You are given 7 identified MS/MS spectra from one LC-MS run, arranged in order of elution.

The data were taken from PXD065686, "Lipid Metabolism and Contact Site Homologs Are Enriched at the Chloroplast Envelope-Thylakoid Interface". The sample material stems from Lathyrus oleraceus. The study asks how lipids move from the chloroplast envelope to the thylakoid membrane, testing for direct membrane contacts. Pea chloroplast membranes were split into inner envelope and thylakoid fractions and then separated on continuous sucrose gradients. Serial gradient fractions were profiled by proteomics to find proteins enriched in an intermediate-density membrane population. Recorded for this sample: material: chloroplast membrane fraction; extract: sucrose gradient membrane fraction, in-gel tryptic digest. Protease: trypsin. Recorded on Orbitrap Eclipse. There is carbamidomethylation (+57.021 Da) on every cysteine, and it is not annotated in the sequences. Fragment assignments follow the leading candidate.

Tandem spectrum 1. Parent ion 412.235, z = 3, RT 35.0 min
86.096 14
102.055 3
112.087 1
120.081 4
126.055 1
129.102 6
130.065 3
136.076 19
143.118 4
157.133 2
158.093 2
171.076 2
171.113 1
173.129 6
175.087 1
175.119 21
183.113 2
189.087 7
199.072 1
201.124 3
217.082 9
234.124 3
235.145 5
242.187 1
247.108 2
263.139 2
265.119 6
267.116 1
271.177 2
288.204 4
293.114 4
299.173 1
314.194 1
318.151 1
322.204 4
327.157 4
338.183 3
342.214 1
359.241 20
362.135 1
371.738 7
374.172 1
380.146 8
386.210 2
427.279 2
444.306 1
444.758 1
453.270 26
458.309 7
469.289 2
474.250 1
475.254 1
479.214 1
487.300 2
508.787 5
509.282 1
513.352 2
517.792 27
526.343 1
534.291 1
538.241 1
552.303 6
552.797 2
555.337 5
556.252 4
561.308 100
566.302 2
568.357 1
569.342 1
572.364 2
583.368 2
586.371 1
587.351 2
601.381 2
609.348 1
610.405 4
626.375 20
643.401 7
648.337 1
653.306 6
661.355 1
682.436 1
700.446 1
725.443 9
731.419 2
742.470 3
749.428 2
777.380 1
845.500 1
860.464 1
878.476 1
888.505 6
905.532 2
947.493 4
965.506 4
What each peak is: 175.119 y1 +R | 444.306 y3 +LR | 572.364 y4 +Q | 643.401 y5 +A | 322.204 y5²⁺ | 742.470 y6 +V | 371.738 y6²⁺ | 905.532 y7 +Y | 453.270 y7²⁺ | 517.792 y8²⁺ +E | 561.308 y9²⁺ +S | 201.124 b2 +IS | 158.093 y1-NH3 | 314.194 y2-NH3 | 427.279 y3-NH3 | 555.337 y4-NH3 | 626.375 y5-NH3 | 725.443 y6-NH3 | 888.505 y7-NH3 | 444.758 y7-NH3²⁺ | 508.787 y8-H2O²⁺ | 509.282 y8-NH3²⁺ | 552.303 y9-H2O²⁺ | 552.797 y9-NH3²⁺ | 183.113 b2-H2O | 173.129 a2 | 143.118 int(VA-CO) | 171.113 int(VA) | 189.087 int(SE-CO) | 199.072 int(SE-H2O) | 217.082 int(SE) | 235.145 int(YV-CO) | 263.139 int(YV) | 265.119 int(EY-CO) | 293.114 int(EY) | 299.173 int(VAQ) | 362.135 int(SEY-H2O) | 380.146 int(SEY) | 469.289 int(AQLR) | 479.214 int(SEYV) | 86.096 imm(L/I) | 102.055 imm(E) | 112.087 imm(R-NH3) | 136.076 imm(Y)
Likeliest peptide: ISEYVAQLRR
Reliability: 99%
Formula: C54H91N17O16
Bonds covered: 8 of 9
Residues the ladder does not order: L8-R9

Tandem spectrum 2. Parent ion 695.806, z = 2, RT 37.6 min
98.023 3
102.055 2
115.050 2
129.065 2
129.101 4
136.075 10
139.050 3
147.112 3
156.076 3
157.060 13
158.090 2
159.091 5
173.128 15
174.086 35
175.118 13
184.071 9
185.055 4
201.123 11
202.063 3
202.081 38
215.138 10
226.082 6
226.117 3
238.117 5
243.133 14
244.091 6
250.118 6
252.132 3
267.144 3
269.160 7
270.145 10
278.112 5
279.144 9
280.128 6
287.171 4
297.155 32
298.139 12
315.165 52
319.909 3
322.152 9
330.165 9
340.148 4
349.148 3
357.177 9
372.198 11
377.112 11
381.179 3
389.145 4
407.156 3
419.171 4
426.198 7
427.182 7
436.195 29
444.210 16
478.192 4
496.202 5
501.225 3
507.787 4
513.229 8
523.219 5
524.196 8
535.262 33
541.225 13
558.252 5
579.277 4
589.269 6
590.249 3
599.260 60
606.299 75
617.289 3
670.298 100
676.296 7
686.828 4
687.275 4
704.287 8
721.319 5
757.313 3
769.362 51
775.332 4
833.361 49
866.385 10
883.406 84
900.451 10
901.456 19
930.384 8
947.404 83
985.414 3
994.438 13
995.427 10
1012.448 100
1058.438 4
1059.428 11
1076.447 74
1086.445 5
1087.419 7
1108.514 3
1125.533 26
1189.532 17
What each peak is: 175.118 y1 +R | 322.152 y2 +M(ox) | 436.195 y3 +N | 599.260 y4 +Y | 670.298 y5 +A | 833.361 y6 +Y | 947.404 y7 +N | 1076.447 y8 +E | 1189.532 y9 +L | 202.081 b2 +NS | 315.165 b3 +L | 444.210 b4 +E | 558.252 b5 +N | 721.319 b6 +Y | 158.090 y1-NH3 | 372.198 y3-CH4SO | 419.171 y3-NH3 | 535.262 y4-CH4SO | 606.299 y5-CH4SO | 769.362 y6-CH4SO | 883.406 y7-CH4SO | 930.384 y7-NH3 | 1012.448 y8-CH4SO | 1058.438 y8-H2O | 1059.428 y8-NH3 | 1125.533 y9-CH4SO | 184.071 b2-H2O | 185.055 b2-NH3 | 297.155 b3-H2O | 298.139 b3-NH3 | 426.198 b4-H2O | 427.182 b4-NH3 | 541.225 b5-NH3 | 704.287 b6-NH3 | 775.332 b7-NH3 | 174.086 a2 | 287.171 a3 | 173.128 int(SL-CO) | 201.123 int(SL) | 215.138 int(LE-CO) | 226.082 int(EN-H2O) | 243.133 int(LE) | 244.091 int(EN) | 250.118 int(NY-CO) | 278.112 int(NY) | 330.165 int(SLE) | 349.148 int(NYA) | 357.177 int(LEN) | 389.145 int(ENY-H2O) | 407.156 int(ENY) | 478.192 int(ENYA) | 102.055 imm(E) | 136.075 imm(Y)
Likeliest peptide: NSLENYAYNM(ox)R
Reliability: 99%
Formula: C58H87N17O21S
Bonds covered: 9 of 10
Residues the ladder does not order: N1-S2

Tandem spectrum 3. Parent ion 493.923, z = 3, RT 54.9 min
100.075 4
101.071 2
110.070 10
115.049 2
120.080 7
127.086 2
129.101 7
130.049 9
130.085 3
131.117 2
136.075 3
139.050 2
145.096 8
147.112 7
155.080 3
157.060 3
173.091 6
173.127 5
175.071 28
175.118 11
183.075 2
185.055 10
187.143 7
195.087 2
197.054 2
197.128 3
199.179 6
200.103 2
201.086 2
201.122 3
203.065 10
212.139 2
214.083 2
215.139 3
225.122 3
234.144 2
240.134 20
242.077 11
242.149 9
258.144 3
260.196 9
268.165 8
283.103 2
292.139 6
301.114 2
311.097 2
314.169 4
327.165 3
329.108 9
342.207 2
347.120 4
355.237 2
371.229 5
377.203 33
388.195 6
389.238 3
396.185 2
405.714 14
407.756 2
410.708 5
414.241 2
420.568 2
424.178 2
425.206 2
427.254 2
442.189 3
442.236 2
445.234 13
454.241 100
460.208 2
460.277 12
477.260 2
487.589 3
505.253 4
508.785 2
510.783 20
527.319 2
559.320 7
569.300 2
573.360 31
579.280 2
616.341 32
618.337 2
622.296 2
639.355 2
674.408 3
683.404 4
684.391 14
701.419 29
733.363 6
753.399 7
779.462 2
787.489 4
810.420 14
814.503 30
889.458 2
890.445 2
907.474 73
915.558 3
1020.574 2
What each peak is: 175.118 y1 +R | 559.320 y5 | 616.341 y6 +G | 753.399 y7 +H | 377.203 y7²⁺ | 810.420 y8 +G | 405.714 y8²⁺ | 907.474 y9 +P | 454.241 y9²⁺ | 510.783 y10²⁺ +I | 639.355 y13²⁺ +GSL | 203.065 b2 +DS | 347.120 b4 +GS | 460.208 b5 +L | 889.458 y9-H2O | 890.445 y9-NH3 | 445.234 y9-H2O²⁺ | 185.055 b2-H2O | 242.077 b3-H2O | 329.108 b4-H2O | 442.189 b5-H2O | 175.071 a2 | 115.049 int(GG) | 127.086 int(PG-CO) | 155.080 int(PG) | 173.127 int(SL-CO) | 195.087 int(GH) | 201.122 int(SL) | 240.134 int(GSL-H2O) | 258.144 int(GSL) | 268.165 int(IPG) | 292.139 int(PGH) | 371.229 int(GSLI) | 505.253 int(PGHGGV) | 110.070 imm(H)
Likeliest peptide: DSGSLIPGHGGVLDR
Reliability: 99%
Formula: C62H102N20O22
Bonds covered: 9 of 14
Residues the ladder does not order: D1-S2, G3-S4, G11-D14
Looks chimeric with: ATLQLAEIK (2+), giving 147.112 y1 | 173.091 b2 | 260.196 y2 | 389.238 y3 | 460.277 y4 | 527.319 b5 | 573.360 y5 | 701.419 y6 | 814.503 y7

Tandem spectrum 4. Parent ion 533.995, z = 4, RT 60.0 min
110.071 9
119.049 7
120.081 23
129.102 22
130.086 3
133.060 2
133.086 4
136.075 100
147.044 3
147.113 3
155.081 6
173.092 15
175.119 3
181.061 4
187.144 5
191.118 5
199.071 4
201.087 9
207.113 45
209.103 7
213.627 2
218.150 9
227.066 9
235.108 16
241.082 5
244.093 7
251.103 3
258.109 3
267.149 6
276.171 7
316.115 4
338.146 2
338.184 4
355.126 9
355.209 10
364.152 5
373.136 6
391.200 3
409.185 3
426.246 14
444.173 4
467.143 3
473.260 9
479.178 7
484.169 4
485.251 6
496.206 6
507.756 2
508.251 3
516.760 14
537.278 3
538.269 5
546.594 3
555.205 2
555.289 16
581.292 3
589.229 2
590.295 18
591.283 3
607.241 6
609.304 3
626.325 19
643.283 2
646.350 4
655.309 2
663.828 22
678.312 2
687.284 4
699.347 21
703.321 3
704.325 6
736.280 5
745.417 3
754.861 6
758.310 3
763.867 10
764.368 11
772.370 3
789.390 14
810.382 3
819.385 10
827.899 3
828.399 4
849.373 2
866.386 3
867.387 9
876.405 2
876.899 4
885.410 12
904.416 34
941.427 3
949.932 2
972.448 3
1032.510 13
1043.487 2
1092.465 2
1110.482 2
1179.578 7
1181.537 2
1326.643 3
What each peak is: 147.113 y1 +K | 218.150 y2 +A | 355.209 y3 +H | 426.246 y4 +A | 213.627 y4²⁺ | 555.289 y5 +E | 626.325 y6 +A | 789.390 y7 +Y | 904.416 y8 +D | 1032.510 y9 +K | 516.760 y9²⁺ | 1179.578 y10 +F | 590.295 y10²⁺ | 1326.643 y11 +F | 663.828 y11²⁺ | 699.347 y12²⁺ +A | 763.867 y13²⁺ +E | 827.899 y14²⁺ +Q | 885.410 y15²⁺ +D | 949.932 y16²⁺ +E | 235.108 b2 +YA | 364.152 b3 +E | 479.178 b4 +D | 607.241 b5 +Q | 736.280 b6 +E | 129.102 y1-H2O | 130.086 y1-NH3 | 338.184 y3-NH3 | 537.278 y5-H2O | 609.304 y6-NH3 | 772.370 y7-NH3 | 507.756 y9-H2O²⁺ | 508.251 y9-NH3²⁺ | 581.292 y10-H2O²⁺ | 655.309 y11-NH3²⁺ | 754.861 y13-H2O²⁺ | 819.385 y14-NH3²⁺ | 876.405 y15-H2O²⁺ | 876.899 y15-NH3²⁺ | 941.427 y16-NH3²⁺ | 589.229 b5-H2O | 207.113 a2 | 173.092 int(AE-CO) | 201.087 int(AE) | 209.103 int(AH) | 244.093 int(DQ) | 258.109 int(QE) | 276.171 int(FK) | 316.115 int(AED) | 338.146 int(EAH) | 355.126 int(EDQ-H2O) | 373.136 int(EDQ) | 391.200 int(FKD) | 409.185 int(AEAH) | 444.173 int(AEDQ) | 538.269 int(FFKD) | 110.071 imm(H) | 120.081 imm(F) | 136.075 imm(Y) | 764.368 y13²⁺ 13C | 828.399 y14²⁺ 13C
Likeliest peptide: YAEDQEAFFKDYAEAHAK
Reliability: 99%
Formula: C97H133N23O32
Bonds covered: 16 of 17
Residues the ladder does not order: Y1-A2

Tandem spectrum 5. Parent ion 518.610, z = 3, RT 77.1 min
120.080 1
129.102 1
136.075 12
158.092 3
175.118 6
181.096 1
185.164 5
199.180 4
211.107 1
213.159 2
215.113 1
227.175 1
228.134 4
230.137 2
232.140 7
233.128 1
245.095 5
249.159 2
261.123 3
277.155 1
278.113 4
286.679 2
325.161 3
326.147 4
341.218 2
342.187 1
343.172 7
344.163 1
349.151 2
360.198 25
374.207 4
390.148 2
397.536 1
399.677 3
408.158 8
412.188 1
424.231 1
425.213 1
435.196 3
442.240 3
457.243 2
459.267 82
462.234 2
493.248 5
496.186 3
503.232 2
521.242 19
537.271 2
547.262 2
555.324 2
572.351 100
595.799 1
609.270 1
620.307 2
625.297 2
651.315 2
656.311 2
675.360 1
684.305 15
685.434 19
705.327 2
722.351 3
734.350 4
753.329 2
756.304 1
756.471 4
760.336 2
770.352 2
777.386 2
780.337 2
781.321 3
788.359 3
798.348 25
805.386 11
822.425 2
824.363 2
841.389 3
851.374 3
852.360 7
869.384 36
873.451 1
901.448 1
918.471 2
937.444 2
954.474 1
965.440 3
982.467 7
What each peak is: 175.118 y1 +R | 232.140 y2 +G | 360.198 y3 +Q | 459.267 y4 +V | 230.137 y4²⁺ | 572.351 y5 +I | 286.679 y5²⁺ | 685.434 y6 +L | 756.471 y7 +A | 245.095 b2 +M(ox)P | 408.158 b3 +Y | 521.242 b4 +I | 684.305 b5 +Y | 798.348 b6 +N | 869.384 b7 +A | 982.467 b8 +L | 158.092 y1-NH3 | 215.113 y2-NH3 | 342.187 y3-H2O | 343.172 y3-NH3 | 442.240 y4-NH3 | 555.324 y5-NH3 | 181.096 b2-CH4SO | 344.163 b3-CH4SO | 390.148 b3-H2O | 457.243 b4-CH4SO | 503.232 b4-H2O | 620.307 b5-CH4SO | 734.350 b6-CH4SO | 780.337 b6-H2O | 781.321 b6-NH3 | 805.386 b7-CH4SO | 851.374 b7-H2O | 852.360 b7-NH3 | 918.471 b8-CH4SO | 965.440 b8-NH3 | 493.248 a4 | 656.311 a5 | 770.352 a6 | 841.389 a7 | 954.474 a8 | 185.164 int(IV-CO) | 199.180 int(LI-CO) | 213.159 int(IV) | 227.175 int(LI) | 228.134 int(VQ) | 233.128 int(PY-CO) | 249.159 int(YI-CO) | 261.123 int(PY) | 277.155 int(YI) | 278.113 int(YN) | 341.218 int(IVQ) | 349.151 int(YNA) | 374.207 int(PYI) | 462.234 int(IYNA) | 537.271 int(PYIY) | 651.315 int(PYIYN) | 722.351 int(PYIYNA) | 136.075 imm(Y)
Likeliest peptide: M(ox)PYIYNALIVQGR
Reliability: 99%
Formula: C71H112N18O19S
Bonds covered: 11 of 12
Residues the ladder does not order: M1-P2

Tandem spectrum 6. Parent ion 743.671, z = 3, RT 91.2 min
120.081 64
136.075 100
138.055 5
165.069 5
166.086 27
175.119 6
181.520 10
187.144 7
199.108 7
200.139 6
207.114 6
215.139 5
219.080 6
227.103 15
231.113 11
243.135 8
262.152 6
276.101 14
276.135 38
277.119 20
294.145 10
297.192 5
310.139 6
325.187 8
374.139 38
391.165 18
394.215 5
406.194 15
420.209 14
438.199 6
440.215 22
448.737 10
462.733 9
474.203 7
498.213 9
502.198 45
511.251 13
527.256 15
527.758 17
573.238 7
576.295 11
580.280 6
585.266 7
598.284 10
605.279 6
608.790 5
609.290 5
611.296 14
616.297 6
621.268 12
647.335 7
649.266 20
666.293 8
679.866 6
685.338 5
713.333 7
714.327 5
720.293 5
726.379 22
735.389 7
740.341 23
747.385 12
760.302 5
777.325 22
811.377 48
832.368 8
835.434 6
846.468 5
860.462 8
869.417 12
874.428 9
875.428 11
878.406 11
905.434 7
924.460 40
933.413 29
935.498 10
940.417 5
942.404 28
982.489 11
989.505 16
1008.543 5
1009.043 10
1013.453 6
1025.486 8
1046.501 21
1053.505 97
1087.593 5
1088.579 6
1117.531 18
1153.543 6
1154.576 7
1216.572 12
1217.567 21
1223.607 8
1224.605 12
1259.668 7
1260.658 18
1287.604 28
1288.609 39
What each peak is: 166.086 y1 +F | 294.145 y2 +Q | 942.404 y7 | 219.080 b2 +AM(ox) | 498.213 b5 +AAH | 611.296 b6 +L | 740.341 b7 +E | 811.377 b8 +A | 406.194 b8²⁺ | 924.460 b9 +L | 462.733 b9²⁺ | 1053.505 b10 +E | 527.256 b10²⁺ | 1216.572 b11 +Y | 608.790 b11²⁺ | 1287.604 b12 +A | 276.135 y2-H2O | 277.119 y2-NH3 | 878.406 y7-CH4SO | 747.385 b8-CH4SO | 860.462 b9-CH4SO | 989.505 b10-CH4SO | 1223.607 b12-CH4SO | 374.139 int(PEM(ox)) | 502.198 int(PEM(ox)Q) | 649.266 int(PEM(ox)QF) | 777.325 int(PEM(ox)QFQ) | 120.081 imm(F) | 136.075 imm(Y) | 527.758 b10²⁺ 13C | 609.290 b11²⁺ 13C | 1224.605 b12-CH4SO 13C | 1288.609 b12 13C
Likeliest peptide: AM(ox)AAHLEALEYAPEM(ox)QFQF
Reliability: 99%
Formula: C100H145N23O31S2
Bonds covered: 11 of 18
Residues the ladder does not order: A1-M2, A3-H5, P13-F17

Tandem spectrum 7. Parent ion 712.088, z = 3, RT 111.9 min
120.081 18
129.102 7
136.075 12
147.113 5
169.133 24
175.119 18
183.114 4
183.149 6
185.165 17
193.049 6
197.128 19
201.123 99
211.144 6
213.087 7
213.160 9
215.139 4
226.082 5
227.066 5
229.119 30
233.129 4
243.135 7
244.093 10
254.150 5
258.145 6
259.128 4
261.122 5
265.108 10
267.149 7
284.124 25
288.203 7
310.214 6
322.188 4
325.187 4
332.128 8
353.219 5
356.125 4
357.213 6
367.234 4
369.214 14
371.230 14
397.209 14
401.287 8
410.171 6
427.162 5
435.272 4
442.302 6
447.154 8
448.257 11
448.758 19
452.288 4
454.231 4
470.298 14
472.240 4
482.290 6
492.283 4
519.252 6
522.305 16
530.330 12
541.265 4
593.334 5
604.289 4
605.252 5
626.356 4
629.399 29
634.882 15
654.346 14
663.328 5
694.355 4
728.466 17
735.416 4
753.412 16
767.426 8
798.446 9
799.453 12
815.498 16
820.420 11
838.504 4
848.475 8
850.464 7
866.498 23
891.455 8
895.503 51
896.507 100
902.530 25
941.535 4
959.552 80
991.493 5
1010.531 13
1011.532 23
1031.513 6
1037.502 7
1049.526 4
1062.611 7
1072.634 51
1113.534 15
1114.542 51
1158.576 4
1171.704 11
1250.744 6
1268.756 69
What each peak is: 175.119 y1 +R | 288.203 y2 +L | 401.287 y3 +L | 530.330 y4 +E | 629.399 y5 +V | 728.466 y6 +V | 815.498 y7 +S | 902.530 y8 +S | 959.552 y9 +G | 1072.634 y10 +I | 1171.704 y11 +V | 1268.756 y12 +P | 634.882 y12²⁺ | 213.160 b2 +IV | 371.230 b4 +TG | 470.298 b5 +V | 753.412 b8 +PDA | 866.498 b9 +I | 1062.611 b11 +PV | 941.535 y9-H2O | 1250.744 y12-H2O | 353.219 b4-H2O | 452.288 b5-H2O | 185.165 a2 | 442.302 a5 | 838.504 a9 | 254.150 int(GVP) | 258.145 int(VTG) | 284.124 int(PDA) | 310.214 int(IPV) | 357.213 int(VTGV) | 367.234 int(PVIG) | 397.209 int(PDAI)
Likeliest peptide: IVTGVPDAIPVIGSSVVELLR
Reliability: 99%
Formula: C97H168N24O29
Bonds covered: 16 of 20
Residues the ladder does not order: I1-V2, T3-G4, P6-A8